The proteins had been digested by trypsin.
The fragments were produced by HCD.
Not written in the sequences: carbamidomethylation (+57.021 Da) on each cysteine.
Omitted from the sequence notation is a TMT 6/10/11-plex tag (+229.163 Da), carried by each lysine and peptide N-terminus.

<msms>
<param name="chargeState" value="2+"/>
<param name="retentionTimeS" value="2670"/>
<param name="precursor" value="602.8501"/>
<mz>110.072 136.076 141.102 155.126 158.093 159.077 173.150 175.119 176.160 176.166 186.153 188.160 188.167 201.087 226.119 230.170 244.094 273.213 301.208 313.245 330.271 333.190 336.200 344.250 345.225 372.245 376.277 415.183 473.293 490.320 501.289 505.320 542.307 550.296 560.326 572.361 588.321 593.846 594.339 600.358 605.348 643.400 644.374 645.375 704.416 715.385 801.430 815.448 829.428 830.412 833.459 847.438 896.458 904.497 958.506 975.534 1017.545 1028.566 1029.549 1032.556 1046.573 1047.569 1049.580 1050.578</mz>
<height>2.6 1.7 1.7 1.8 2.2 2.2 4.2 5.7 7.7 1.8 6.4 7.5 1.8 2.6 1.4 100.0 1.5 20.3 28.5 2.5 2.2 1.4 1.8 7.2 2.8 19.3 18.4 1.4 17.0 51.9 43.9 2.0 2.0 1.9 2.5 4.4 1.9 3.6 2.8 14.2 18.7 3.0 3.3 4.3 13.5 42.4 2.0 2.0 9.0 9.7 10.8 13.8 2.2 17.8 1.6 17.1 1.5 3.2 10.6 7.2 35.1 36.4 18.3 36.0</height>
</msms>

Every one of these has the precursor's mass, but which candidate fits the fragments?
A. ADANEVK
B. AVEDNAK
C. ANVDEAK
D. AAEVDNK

Answer: D
b and y ions with a match: 4 for A, 4 for B, 4 for C and 12 for D.

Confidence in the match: very high, 99%
Fragment matches: 230.170 tag ion | 490.320 y_2 | 501.289 b_3 | 715.385 b_5 | 301.208 b_1 | 273.213 a_1 | 372.245 b_2 | 605.348 y_3 | 376.277 y_1 | 904.497 y_6 | 473.293 a_3 | 600.358 b_4 | 704.416 y_4 | 833.459 y_5 | 829.428 b_6 | 344.250 a_2 | 572.361 a_4 | 593.846 p-H2O^2+ | 594.339 p-NH3^2+ | 201.087 int. AE | 815.448 y_5-H2O | 801.430 a_6 | 588.321 y_3-NH3 | 415.183 int. AEVD